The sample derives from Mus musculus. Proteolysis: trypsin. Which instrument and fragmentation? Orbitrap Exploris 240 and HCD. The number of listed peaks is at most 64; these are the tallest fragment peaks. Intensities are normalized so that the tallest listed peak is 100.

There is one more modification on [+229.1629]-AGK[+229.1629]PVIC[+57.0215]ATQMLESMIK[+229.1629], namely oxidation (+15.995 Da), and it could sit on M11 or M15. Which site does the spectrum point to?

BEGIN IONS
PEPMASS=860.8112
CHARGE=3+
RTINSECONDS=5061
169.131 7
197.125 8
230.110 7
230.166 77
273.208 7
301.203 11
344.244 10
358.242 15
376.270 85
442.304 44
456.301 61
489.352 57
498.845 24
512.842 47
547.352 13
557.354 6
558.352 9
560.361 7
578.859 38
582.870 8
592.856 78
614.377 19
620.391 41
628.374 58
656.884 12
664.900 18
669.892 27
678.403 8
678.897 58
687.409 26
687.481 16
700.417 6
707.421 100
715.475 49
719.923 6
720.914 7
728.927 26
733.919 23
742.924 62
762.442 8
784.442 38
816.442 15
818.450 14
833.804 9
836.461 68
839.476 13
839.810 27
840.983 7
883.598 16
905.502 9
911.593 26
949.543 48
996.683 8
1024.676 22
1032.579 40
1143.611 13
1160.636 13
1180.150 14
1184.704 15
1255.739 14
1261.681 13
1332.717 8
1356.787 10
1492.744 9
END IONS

A modification at M11 accounts for y4 at 707.421, y5 at 836.461 and y6 at 949.543, whereas one at M15 does not. The peptide is [+229.1629]-AGK[+229.1629]PVIC[+57.0215]ATQM[+15.9949]LESMIK[+229.1629], with the modification on M11.

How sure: 99%
Annotation: 376.270 = y1, 489.352 = y2, 620.391 = y3, 707.421 = y4, 836.461 = y5, 949.543 = y6, 301.203 = b1, 715.475 = b3, 358.242 = b3²⁺, 911.593 = b5, 456.301 = b5²⁺, 1024.676 = b6, 512.842 = b6²⁺, 1184.704 = b7, 592.856 = b7²⁺, 1255.739 = b8, 628.374 = b8²⁺, 1356.787 = b9, 678.897 = b9²⁺, 742.924 = b10²⁺, 816.442 = b11²⁺, 818.450 = y5-H2O, 1032.579 = y7-CH4SO, 1160.636 = y8-CH4SO, 1261.681 = y9-CH4SO, 1332.717 = y10-CH4SO, 1492.744 = y11-CH4SO, 669.892 = b9-H2O²⁺, 733.919 = b10-H2O²⁺, 273.208 = a1, 687.481 = a3, 883.598 = a5, 996.683 = a6, 839.476 = parent-CH4SO³⁺, 169.131 = internal-PV-CO, 197.125 = internal-PV, 230.110 = internal-TQ, 230.166 = tag ion, 839.810 = parent-CH4SO³⁺+i